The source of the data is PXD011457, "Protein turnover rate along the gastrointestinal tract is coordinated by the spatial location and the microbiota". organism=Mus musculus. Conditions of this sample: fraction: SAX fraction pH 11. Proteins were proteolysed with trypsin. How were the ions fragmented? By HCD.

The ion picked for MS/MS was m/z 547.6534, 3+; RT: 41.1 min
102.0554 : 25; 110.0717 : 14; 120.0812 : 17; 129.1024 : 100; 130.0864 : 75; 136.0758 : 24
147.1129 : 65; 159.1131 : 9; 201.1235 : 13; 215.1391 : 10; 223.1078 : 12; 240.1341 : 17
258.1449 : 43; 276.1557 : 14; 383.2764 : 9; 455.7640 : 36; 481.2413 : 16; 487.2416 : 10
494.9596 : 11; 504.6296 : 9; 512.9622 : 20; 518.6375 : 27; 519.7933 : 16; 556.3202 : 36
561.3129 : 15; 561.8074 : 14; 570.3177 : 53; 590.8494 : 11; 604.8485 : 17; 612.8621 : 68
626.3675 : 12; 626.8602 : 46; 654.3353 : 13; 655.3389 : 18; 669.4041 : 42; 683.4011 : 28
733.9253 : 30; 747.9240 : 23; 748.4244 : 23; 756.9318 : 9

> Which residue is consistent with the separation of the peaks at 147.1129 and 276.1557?
The peaks are 129.0428 apart, matching glutamate (E) with residue mass 129.0426.

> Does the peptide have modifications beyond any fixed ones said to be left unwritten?
No modification to report.

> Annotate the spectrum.
y1 = 147.11, y2 = 276.16, b3 = 383.28, b7^2 = 455.76, b8^2 = 519.79, b9^2 = 570.32, b10^2 = 626.86, b11^2 = 683.40, b12^2 = 747.92, y1-H2O = 129.10, y1-NH3 = 130.09, y2-H2O = 258.14, y12-H2O^2 = 733.93, b9-H2O^2 = 561.31, b9-NH3^2 = 561.81, TI internal = 215.14, immonium E = 102.06, b12^2 M+1 = 748.42

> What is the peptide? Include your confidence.
RLLQQRDQTILEK (very strong)

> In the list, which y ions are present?
y1 and y2.

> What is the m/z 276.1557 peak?
Ion y2 is the peak at m/z 276.1557: the last 2 residues (EK), charge 1+.